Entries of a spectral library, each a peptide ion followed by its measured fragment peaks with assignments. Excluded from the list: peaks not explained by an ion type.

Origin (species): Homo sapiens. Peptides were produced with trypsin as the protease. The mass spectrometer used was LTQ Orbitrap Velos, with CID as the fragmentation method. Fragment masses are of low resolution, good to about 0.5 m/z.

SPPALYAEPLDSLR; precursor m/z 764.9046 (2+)
264.14	3	b3-18
282.17	5	b3
335.24	4	b4-18
353.20	11	b4
354.25	2	b4 13C
375.31	7	y3
376.27	1	y3 13C
448.33	10	b5-18
449.36	2	b5-18 13C
466.28	24	b5
467.39	4	b5 13C
490.32	3	y4
601.38	3	a6
611.30	19	b6-18
629.39	26	b6
630.40	7	b6 13C
672.84	19	y12^2
682.46	13	b7-18 or y6-18
700.49	100	y6 or b7
721.67	38	y13^2
811.44	16	b8-18
829.53	77	y7
830.52	31	y7 13C
900.58	86	y8
901.58	31	y8 13C
1045.69	2	y9-18
1063.62	71	y9
1064.61	37	y9 13C
1176.71	17	y10
1177.74	12	y10 13C
1247.77	8	y11
1248.84	5	y11 13C
1344.83	32	y12
1345.83	21	y12 13C
Confidence: 0.99

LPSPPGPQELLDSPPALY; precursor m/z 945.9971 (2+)
298.18	4	b3
560.33	54	y5
561.39	10	y5 13C
647.32	16	y6
648.34	3	y6 13C
762.53	7	y7
774.43	3	b8
875.53	4	y8
903.47	7	b9
1016.57	23	b10
1017.72	5	b10 13C
1111.68	4	b11-18
1129.70	44	b11
1130.72	16	b11 13C
1244.72	50	b12
1245.69	15	y11
1313.67	38	b13-18
1331.73	100	b13
1332.74	37	b13 13C
1596.96	9	b16
1597.91	7	b16 13C
Confidence: 0.99